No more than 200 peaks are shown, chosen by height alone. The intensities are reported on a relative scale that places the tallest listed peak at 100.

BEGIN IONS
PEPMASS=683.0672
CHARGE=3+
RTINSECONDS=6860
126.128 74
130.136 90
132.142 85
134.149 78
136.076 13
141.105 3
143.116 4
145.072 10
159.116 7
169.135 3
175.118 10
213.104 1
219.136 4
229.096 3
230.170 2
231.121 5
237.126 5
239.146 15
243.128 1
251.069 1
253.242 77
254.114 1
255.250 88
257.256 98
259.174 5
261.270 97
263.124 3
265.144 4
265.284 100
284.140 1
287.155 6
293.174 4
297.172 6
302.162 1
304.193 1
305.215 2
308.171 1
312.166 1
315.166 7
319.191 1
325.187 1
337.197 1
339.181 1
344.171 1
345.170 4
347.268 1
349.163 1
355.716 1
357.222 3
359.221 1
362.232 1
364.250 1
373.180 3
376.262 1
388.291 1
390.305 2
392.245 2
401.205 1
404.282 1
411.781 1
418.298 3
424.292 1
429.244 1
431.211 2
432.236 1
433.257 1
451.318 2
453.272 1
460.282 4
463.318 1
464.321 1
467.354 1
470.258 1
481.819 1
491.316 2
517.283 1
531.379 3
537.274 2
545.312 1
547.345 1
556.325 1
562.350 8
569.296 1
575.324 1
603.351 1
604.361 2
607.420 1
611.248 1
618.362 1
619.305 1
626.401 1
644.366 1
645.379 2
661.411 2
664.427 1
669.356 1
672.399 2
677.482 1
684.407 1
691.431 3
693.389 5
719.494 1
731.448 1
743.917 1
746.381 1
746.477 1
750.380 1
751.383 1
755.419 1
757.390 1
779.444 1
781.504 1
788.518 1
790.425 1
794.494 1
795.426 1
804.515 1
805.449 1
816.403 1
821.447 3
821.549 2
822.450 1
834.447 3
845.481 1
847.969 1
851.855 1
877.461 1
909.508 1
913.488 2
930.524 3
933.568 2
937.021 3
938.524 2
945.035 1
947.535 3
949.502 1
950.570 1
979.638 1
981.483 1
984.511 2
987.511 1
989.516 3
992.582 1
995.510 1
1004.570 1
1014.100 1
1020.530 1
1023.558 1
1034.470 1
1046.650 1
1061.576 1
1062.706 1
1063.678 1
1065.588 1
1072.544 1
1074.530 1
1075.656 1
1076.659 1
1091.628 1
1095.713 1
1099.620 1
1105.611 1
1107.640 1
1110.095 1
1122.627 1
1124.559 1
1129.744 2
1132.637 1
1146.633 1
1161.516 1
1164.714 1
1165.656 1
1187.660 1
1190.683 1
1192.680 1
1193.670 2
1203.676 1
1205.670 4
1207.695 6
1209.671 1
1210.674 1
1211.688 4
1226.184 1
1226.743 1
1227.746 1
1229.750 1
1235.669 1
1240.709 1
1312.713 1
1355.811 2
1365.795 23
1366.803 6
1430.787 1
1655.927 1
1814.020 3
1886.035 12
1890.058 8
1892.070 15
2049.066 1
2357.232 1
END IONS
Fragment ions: 130.136 tag reporter | 132.142 tag reporter | 134.149 tag reporter | 126.128 tag reporter | 136.076 imm(Y) | 175.118 y1 | 562.350 b3 | 693.389 b4 | 821.447 b5 | 491.316 b2 | 821.549 y4 | 933.568 y5-NH3 | 305.215 intact tag | 392.245 b1 | 984.511 b6 | 463.318 a2 | 822.450 b5 isotope | 1063.678 y6 | 607.420 y2 | 1655.927 y11 | 364.250 a1 | 464.321 a2 isotope | 1226.743 y7 | 1046.650 y6-NH3 | 1227.746 y7 isotope
Likeliest peptide: (tmtpro)-SVAMQYLELTK(tmtpro)R, 0.90
Calculated mass: 2046.1793 Da
Precursor mass error: +0.2 ppm
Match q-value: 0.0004
Residues the ladder does not order: L7-E8, L9-T10

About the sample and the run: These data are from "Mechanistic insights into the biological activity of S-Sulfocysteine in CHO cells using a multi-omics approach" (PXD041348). The sample was obtained from Cricetulus griseus. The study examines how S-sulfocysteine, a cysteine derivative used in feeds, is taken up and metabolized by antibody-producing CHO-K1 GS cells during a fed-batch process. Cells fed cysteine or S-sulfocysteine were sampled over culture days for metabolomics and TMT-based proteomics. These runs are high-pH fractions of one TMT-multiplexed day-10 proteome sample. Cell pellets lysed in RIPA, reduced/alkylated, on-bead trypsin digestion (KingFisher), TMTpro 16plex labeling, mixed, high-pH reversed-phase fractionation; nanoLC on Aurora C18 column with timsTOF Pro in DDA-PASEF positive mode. Sample details: run type: fraction series; strain: CHO-K1 GS; material: cells; extract: tryptic peptides, high pH reversed-phase fraction; fraction: fraction 4. Proteins were digested with trypsin. Recorded on timsTOF Pro.